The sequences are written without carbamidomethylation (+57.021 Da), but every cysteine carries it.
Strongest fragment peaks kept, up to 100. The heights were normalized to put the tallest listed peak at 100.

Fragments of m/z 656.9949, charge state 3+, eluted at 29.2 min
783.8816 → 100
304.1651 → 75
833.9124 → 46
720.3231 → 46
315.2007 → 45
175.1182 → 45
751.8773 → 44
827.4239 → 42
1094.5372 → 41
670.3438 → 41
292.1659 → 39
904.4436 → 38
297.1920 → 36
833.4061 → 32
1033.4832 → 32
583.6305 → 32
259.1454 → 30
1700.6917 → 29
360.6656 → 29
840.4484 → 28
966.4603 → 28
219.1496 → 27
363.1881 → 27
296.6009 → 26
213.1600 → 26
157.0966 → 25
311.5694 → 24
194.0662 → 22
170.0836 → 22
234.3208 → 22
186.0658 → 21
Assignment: VGFVYKNQEAINHM(ox)FR [99%]
Formula: C89H133N25O24S
Theoretical neutral mass: 1967.9676 Da
Precursor error: -2.4 ppm
Explained intensity: 44%
Bond coverage: 8 of 15
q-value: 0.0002
Protein: Glutamyl-tRNA reductase 1 (hemA1, A5FLE3)
Ions assigned: {"175.1182": "y1", "720.3231": "y5", "360.6656": "y5 2+", "833.4061": "y6", "904.4436": "y7", "1033.4832": "y8", "783.8816": "y12 2+", "157.0966": "b2", "304.1651": "b3", "840.4484": "y7-CH4SO", "751.8773": "y12-CH4SO 2+"}

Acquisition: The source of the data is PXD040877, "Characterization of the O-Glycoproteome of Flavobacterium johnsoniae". Origin (species): Flavobacterium johnsoniae UW101. Experimental condition: strain: UW101; extract: SDS-PAGE gel bands, trypsin digest. Digestion of the proteins employed trypsin. Instrument used: Orbitrap Fusion Lumos.